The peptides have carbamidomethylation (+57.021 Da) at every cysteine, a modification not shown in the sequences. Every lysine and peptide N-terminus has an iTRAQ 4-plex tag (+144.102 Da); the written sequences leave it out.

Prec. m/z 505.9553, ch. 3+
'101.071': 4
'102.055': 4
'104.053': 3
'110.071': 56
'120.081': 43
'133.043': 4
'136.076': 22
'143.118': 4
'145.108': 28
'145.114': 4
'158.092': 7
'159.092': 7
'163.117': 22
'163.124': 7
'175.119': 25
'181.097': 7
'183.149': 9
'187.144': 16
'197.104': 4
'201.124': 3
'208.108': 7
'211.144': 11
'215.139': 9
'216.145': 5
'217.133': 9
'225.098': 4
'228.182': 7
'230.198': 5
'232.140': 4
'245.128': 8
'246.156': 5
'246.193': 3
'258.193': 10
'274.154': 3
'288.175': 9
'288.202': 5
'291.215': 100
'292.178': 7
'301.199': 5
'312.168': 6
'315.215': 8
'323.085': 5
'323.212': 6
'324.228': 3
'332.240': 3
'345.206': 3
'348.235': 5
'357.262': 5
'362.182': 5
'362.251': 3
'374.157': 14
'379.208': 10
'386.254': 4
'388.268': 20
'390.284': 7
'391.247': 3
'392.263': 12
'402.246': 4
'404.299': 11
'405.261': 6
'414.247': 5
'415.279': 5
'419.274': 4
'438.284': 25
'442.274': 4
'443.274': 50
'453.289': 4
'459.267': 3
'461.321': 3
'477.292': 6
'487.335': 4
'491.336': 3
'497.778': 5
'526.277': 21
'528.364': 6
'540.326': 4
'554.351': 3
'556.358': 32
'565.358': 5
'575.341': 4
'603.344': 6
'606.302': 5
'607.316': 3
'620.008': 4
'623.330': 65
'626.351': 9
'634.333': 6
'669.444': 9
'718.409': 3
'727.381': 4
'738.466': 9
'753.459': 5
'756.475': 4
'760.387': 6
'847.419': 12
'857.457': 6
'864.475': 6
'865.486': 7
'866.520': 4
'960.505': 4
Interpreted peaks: 175.119 y1, 232.140 y2, 379.208 y3, 526.277 y4, 623.330 y5, 312.168 y5²⁺, 760.387 y6, 847.419 y7, 960.505 y8, 216.145 b1, 315.215 b2, 443.274 b3, 556.358 b4, 669.444 b5, 756.475 b6, 158.092 y1-NH3, 362.182 y3-NH3, 606.302 y5-NH3, 738.466 b6-H2O, 415.279 a3, 528.364 a4, 101.071 imm(Q), 110.071 imm(H), 120.081 imm(F), 145.108 whole tag
Proposed peptide: AVQIISHPFFGR
How sure: confident, 99%
Modified residues: only the fixed ones; Formula: C69[13C]3H110N19[15N]O16; Precursor mass error: -2.6 ppm; Explained intensity: 42%; Bond coverage: 11 of 11; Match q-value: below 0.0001; From protein: ER degradation-enhancing alpha-mannosidase-like protein 3 (Edem3, Q2HXL6); Order taken from the database: none

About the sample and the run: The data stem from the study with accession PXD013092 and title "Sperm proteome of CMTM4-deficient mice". Organism(s): Mus musculus. Sample details: material: sperm; itraq mix: Cmtm4 knockout and wild type. Cleaved with trypsin. The measurements were made on Q Exactive.